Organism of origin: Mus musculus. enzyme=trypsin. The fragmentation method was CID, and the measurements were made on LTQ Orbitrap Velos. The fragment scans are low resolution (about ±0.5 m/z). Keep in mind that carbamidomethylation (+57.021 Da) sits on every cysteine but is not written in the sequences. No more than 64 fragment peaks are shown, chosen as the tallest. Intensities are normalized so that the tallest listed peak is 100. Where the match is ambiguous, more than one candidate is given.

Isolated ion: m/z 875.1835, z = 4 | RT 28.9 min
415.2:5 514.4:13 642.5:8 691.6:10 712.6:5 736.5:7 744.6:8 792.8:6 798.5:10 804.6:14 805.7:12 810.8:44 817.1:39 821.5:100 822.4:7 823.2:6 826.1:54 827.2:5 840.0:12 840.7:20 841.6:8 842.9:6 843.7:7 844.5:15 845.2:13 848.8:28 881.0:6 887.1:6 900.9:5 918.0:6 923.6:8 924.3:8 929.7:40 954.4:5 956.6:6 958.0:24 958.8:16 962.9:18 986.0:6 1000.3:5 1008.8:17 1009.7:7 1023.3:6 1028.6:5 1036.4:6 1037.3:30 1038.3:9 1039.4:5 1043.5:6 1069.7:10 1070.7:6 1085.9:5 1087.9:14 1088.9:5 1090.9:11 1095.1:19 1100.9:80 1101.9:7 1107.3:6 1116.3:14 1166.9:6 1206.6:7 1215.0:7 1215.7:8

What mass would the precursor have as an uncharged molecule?
3496.705 Da, which is the difference m/z − 1.00728 multiplied by 4.

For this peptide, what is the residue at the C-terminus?
Arginine (R).

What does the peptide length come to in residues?
Residue count: 34.

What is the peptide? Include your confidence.
VVPGFIVQGGDPTGTGTGGESIYGAPFK(+8.01)DEFHSR(+10.01) [99%]

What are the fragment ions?
b7+ = 712.6; y23+++ = 810.8; b8+ = 840.7; b8+ isotope = 841.6; y27+++ or y16++ = 929.7; y17++ or b21++ = 958.0; y28+++ = 962.9; y18++ = 1008.8; y19++ = 1037.3; b11+ = 1069.7; b11+ isotope = 1070.7; y20++ = 1087.9; y32+++ = 1100.9; y21++ = 1116.3

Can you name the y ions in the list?
y18, y19, y20, y21, y23, y28 and y32.

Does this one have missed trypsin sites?
No missed sites.

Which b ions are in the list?
b7, b8 and b11.

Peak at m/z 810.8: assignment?
m/z 810.8 represents y23+++, namely the last 23 residues (PTGTGTGGESIYGAPFKDEFHSR), charge 3+.